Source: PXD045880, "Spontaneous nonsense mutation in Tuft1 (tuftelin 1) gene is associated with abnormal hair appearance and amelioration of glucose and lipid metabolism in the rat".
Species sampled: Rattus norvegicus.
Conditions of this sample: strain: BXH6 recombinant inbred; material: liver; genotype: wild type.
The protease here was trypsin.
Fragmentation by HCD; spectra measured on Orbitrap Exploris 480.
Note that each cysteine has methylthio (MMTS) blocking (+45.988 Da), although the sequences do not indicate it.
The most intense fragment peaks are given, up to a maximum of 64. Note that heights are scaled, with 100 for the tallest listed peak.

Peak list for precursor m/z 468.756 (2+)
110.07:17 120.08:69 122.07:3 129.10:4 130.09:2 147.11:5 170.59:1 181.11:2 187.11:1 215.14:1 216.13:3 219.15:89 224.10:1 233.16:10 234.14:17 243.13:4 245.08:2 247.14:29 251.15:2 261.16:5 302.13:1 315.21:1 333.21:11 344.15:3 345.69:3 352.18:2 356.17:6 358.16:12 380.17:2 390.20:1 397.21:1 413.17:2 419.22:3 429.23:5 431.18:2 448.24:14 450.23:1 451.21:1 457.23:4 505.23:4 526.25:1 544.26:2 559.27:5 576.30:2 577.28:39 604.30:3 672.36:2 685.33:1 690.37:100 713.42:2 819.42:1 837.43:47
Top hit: VFIEDVSK
Assignment confidence: very strong, 99%
Share of listed intensity explained: 91%
Cleavages seen: 7 of 7
Source protein: Argininosuccinate synthase (Ass1, P09034)
Protein positions: 59-66
Residues the ladder does not order: none
Annotated peaks:
110.07 17 none
120.08 69 immonium F
122.07 3 none
129.10 4 y1-H2O+
130.09 2 y1-NH3+
147.11 5 y1+
170.59 1 none
181.11 2 none
187.11 1 int(VS)
215.14 1 int(IE-CO)
216.13 3 y2-H2O+
219.15 89 a2+
224.10 1 none
233.16 10 int(FI-CO)
234.14 17 y2+
243.13 4 int(IE)
245.08 2 int(ED)
247.14 29 b2+
251.15 2 none
261.16 5 int(FI)
302.13 1 int(DVS)
315.21 1 y3-H2O+
333.21 11 y3+
344.15 3 int(EDV)
345.69 3 y6++
352.18 2 none
356.17 6 none
358.16 12 int(IED)
380.17 2 none
390.20 1 int(FIE)
397.21 1 none
413.17 2 none
419.22 3 y7++
429.23 5 none
431.18 2 none
448.24 14 y4+
450.23 1 none
451.21 1 none
457.23 4 int(IEDV)
505.23 4 int(FIED)
526.25 1 none
544.26 2 none
559.27 5 y5-H2O+
576.30 2 a5+
577.28 39 y5+
604.30 3 b5+
672.36 2 y6-H2O+
685.33 1 none
690.37 100 y6+
713.42 2 none
819.42 1 y7-H2O+
837.43 47 y7+